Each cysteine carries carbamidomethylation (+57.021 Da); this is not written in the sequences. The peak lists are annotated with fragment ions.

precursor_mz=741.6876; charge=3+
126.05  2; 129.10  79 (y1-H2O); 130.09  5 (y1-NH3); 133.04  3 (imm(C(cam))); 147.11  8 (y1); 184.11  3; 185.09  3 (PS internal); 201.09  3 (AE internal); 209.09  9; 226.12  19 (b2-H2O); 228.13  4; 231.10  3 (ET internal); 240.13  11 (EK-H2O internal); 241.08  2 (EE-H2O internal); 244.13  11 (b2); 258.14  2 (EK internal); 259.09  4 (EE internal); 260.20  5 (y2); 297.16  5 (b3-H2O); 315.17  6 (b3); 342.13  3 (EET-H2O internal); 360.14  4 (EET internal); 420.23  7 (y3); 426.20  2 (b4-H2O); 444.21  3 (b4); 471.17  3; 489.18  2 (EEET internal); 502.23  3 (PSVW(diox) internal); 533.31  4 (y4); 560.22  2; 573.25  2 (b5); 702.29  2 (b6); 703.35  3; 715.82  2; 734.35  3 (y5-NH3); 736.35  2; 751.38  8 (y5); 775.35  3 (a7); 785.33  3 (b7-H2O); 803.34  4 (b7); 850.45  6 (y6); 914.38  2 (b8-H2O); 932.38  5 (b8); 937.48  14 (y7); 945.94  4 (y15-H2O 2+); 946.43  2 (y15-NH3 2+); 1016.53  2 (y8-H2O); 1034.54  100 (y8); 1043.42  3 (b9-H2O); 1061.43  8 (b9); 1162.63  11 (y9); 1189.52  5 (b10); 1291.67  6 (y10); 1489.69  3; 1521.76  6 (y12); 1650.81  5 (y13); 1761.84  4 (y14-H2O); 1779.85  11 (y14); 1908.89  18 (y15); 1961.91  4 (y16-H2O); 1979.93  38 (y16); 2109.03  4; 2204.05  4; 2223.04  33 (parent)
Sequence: DKAEEETEEKPSVW(diox)LCLK
Est. probability: 90%
Alternatives: none in contention
Modified residues: dioxidation on W14
Molecular formula: C95H151N23O36S
Monoisotopic mass: 2222.0413 Da
Error: -0.1 ppm
Share of listed intensity explained: 93%
Organism: Homo sapiens
Observed mass: 2222.041 Da
Order not fixed by the main ion series: D1-K2

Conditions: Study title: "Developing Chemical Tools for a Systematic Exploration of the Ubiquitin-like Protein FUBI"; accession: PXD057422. The sample was obtained from Homo sapiens. Sample conditions: strain: HEK293T; material: cell lysate pulldown; extract: neutravidin affinity pulldown. Digestion of the proteins employed trypsin. Tandem mass spectra were obtained on Orbitrap Exploris 480. Multiply charged fragments may be listed at their singly charged m/z, since the data were charge-deconvoluted.